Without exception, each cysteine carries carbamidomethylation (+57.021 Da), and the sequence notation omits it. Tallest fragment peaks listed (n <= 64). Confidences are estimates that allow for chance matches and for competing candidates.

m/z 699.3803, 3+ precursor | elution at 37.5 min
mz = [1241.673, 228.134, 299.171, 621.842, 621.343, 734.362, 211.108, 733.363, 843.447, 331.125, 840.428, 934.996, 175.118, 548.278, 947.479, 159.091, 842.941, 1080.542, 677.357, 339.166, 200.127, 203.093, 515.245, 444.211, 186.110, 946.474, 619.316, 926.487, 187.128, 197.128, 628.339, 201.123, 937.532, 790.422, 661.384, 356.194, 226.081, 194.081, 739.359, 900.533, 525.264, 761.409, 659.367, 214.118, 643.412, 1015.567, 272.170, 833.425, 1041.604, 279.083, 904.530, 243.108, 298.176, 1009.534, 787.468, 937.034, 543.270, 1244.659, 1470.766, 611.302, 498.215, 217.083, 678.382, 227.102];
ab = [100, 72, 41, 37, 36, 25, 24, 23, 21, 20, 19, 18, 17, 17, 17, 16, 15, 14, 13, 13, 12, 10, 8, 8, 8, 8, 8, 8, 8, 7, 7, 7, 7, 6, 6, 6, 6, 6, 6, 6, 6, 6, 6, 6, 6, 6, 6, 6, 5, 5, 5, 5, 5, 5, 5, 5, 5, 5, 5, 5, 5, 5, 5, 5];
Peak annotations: [(175.12, "y1 +R"), (659.37, "y5"), (787.47, "y6 +K"), (1015.57, "y8 +DI"), (1241.67, "y10 +PE"), (621.34, "y10^2"), (842.94, "y14^2"), (935.00, "y16^2 +AL"), (228.13, "b2 +VQ"), (299.17, "b3 +A"), (628.34, "b6 +LSE"), (790.42, "y13-H2O^2"), (926.49, "y16-NH3^2"), (211.11, "b2-NH3"), (611.30, "b6-NH3"), (201.12, "int LS"), (217.08, "int SE"), (227.10, "int PE"), (331.13, "int SEN"), (444.21, "int LSEN"), (621.84, "y10^2 iso1"), (843.45, "y14^2 iso1")]
Proposed peptide: VQALSENIPEDIKEEILR
Match probability: 99%
Not ruled out: none in contention
Modifications: none; Monoisotopic mass: 2095.1161 Da; Precursor error: +1.4 ppm; Intensity explained: 56%; Bond coverage: 9 of 17; Measured neutral mass: 2095.119 Da

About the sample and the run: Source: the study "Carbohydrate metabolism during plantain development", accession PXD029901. The biological material was derived from Musa AAB Group. Fruit pulp proteomes of two plantain banana cultivars were followed from bunch emergence to maturity to study starch and sugar synthesis and breakdown. Five plants per cultivar were sampled repeatedly, one fruit per plant, at successive weeks after bunch emergence (6 to 12 weeks analysed by proteomics), combined with metabolite quantification and flux modelling. Sample details: material: fruit pulp; extract: phenol extraction, ammonium acetate precipitation, tryptic digest. Digestion protease: trypsin. Data acquired on Q Exactive.